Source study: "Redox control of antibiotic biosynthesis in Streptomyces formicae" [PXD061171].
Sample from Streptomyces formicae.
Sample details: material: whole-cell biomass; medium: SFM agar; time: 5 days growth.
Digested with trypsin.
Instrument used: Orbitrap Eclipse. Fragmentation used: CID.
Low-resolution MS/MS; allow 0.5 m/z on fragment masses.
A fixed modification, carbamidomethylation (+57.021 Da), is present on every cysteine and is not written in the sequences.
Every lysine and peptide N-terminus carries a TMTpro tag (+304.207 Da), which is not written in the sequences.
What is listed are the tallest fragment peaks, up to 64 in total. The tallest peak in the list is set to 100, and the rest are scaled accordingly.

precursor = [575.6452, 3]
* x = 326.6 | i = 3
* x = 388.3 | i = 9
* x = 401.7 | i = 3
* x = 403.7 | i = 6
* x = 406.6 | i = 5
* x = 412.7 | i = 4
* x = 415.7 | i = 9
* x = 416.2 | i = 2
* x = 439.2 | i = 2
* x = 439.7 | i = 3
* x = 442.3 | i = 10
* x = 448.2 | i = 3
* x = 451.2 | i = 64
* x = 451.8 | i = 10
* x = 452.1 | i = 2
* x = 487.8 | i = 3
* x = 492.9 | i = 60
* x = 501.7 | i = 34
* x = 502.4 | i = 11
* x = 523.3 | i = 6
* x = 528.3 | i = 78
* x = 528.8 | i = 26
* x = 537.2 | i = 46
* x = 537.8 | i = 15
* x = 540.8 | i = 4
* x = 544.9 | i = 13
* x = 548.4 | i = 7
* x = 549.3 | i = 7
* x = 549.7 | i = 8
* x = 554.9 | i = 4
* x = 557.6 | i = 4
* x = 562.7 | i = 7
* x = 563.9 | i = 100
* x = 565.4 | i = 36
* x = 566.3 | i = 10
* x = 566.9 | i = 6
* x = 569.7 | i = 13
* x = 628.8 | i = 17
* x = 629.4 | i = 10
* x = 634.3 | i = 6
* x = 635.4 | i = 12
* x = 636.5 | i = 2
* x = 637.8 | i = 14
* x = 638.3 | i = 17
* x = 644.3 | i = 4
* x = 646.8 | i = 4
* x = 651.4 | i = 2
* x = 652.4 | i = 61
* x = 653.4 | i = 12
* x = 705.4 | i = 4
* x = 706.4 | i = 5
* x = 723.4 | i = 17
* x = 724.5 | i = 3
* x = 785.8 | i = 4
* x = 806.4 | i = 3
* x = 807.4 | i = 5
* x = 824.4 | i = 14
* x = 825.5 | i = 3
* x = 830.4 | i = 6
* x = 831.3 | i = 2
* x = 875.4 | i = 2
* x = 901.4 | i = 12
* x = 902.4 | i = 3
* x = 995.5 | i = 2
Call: HDSWATASNK (prob. 0.99)
Formula: C63[13C]14H119N17[15N]4O23; Explained intensity: 64%; Backbone bonds with an ion: 8 of 9; Protein match: Putative membrane protein (KY5_2011c, A0A291Q5N9); Location: 209-218; Taxon: Streptomyces formicae
Interpreted peaks:
* x = 326.6 | i = 3 | assignment = n/a
* x = 388.3 | i = 9 | assignment = n/a
* x = 401.7 | i = 3 | assignment = n/a
* x = 403.7 | i = 6 | assignment = n/a
* x = 406.6 | i = 5 | assignment = n/a
* x = 412.7 | i = 4 | assignment = y5++
* x = 415.7 | i = 9 | assignment = b4++
* x = 416.2 | i = 2 | assignment = n/a
* x = 439.2 | i = 2 | assignment = n/a
* x = 439.7 | i = 3 | assignment = n/a
* x = 442.3 | i = 10 | assignment = b1
* x = 448.2 | i = 3 | assignment = y6++
* x = 451.2 | i = 64 | assignment = y1
* x = 451.8 | i = 10 | assignment = n/a
* x = 452.1 | i = 2 | assignment = n/a
* x = 487.8 | i = 3 | assignment = n/a
* x = 492.9 | i = 60 | assignment = b6-H2O++
* x = 501.7 | i = 34 | assignment = b6++
* x = 502.4 | i = 11 | assignment = n/a
* x = 523.3 | i = 6 | assignment = n/a
* x = 528.3 | i = 78 | assignment = b7-H2O++
* x = 528.8 | i = 26 | assignment = n/a
* x = 537.2 | i = 46 | assignment = b7++
* x = 537.8 | i = 15 | assignment = n/a
* x = 540.8 | i = 4 | assignment = n/a
* x = 544.9 | i = 13 | assignment = n/a
* x = 548.4 | i = 7 | assignment = n/a
* x = 549.3 | i = 7 | assignment = n/a
* x = 549.7 | i = 8 | assignment = n/a
* x = 554.9 | i = 4 | assignment = n/a
* x = 557.6 | i = 4 | assignment = n/a
* x = 562.7 | i = 7 | assignment = n/a
* x = 563.9 | i = 100 | assignment = n/a
* x = 565.4 | i = 36 | assignment = y2
* x = 566.3 | i = 10 | assignment = y2 M+1
* x = 566.9 | i = 6 | assignment = n/a
* x = 569.7 | i = 13 | assignment = precursor-H2O+++
* x = 628.8 | i = 17 | assignment = b9-H2O++
* x = 629.4 | i = 10 | assignment = n/a
* x = 634.3 | i = 6 | assignment = y3-H2O
* x = 635.4 | i = 12 | assignment = y3-NH3
* x = 636.5 | i = 2 | assignment = y3-NH3 M+1
* x = 637.8 | i = 14 | assignment = b9++
* x = 638.3 | i = 17 | assignment = n/a
* x = 644.3 | i = 4 | assignment = b3
* x = 646.8 | i = 4 | assignment = n/a
* x = 651.4 | i = 2 | assignment = n/a
* x = 652.4 | i = 61 | assignment = y3
* x = 653.4 | i = 12 | assignment = y3 M+1
* x = 705.4 | i = 4 | assignment = y4-H2O
* x = 706.4 | i = 5 | assignment = y4-NH3
* x = 723.4 | i = 17 | assignment = y4
* x = 724.5 | i = 3 | assignment = y4 M+1
* x = 785.8 | i = 4 | assignment = n/a
* x = 806.4 | i = 3 | assignment = y5-H2O
* x = 807.4 | i = 5 | assignment = n/a
* x = 824.4 | i = 14 | assignment = y5
* x = 825.5 | i = 3 | assignment = y5 M+1
* x = 830.4 | i = 6 | assignment = b4
* x = 831.3 | i = 2 | assignment = b4 M+1
* x = 875.4 | i = 2 | assignment = n/a
* x = 901.4 | i = 12 | assignment = b5
* x = 902.4 | i = 3 | assignment = b5 M+1
* x = 995.5 | i = 2 | assignment = n/a